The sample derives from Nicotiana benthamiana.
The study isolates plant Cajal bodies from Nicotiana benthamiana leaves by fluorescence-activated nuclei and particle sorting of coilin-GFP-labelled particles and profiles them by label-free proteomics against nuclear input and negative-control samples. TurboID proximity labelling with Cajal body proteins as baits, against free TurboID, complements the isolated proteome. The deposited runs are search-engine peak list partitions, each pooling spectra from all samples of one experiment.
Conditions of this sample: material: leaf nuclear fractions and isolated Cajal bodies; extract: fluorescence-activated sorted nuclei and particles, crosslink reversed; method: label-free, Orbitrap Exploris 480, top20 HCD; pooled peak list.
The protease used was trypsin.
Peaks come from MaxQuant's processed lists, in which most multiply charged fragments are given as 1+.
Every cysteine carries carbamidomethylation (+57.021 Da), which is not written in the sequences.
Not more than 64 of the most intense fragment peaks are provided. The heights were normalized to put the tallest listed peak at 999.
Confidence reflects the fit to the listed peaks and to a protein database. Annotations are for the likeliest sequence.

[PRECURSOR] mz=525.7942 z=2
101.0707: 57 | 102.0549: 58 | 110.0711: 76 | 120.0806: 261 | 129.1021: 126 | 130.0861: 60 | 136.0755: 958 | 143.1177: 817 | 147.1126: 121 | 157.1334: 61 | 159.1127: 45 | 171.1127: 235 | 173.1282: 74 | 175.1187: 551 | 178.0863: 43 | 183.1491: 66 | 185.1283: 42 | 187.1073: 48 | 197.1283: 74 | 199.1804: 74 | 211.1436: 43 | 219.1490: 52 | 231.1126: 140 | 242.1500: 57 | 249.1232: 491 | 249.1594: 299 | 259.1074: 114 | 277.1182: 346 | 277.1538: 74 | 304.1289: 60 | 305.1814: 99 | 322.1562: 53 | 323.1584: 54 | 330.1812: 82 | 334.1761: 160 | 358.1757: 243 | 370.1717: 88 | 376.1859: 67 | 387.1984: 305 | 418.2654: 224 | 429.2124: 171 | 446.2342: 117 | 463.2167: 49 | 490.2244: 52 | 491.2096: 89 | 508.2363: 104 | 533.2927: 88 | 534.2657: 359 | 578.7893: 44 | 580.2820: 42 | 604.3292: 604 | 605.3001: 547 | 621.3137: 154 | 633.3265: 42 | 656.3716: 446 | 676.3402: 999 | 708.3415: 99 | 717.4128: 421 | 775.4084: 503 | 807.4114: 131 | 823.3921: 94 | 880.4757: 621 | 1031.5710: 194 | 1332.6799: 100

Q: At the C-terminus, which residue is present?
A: K, lysine.

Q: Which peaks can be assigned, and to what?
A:
m/z 129.1021: y1-H2O
m/z 130.0861: y1-NH3
m/z 136.0755: imm. Y
m/z 143.1177: a2
m/z 147.1126: y1
m/z 171.1127: b2
m/z 305.1814: y3
m/z 334.1761: b3
m/z 418.2654: y4
m/z 463.2167: int YIAN[Deamidated]
m/z 533.2927: y5
m/z 604.3292: y6
m/z 633.3265: b6
m/z 717.4128: y7
m/z 880.4757: y8

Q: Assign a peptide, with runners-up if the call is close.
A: GIYIAN[Deamidated]IGTK (confidence 0.99)

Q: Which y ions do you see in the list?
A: y1, y3, y4, y5, y6, y7 and y8.

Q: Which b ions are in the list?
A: b2, b3 and b6.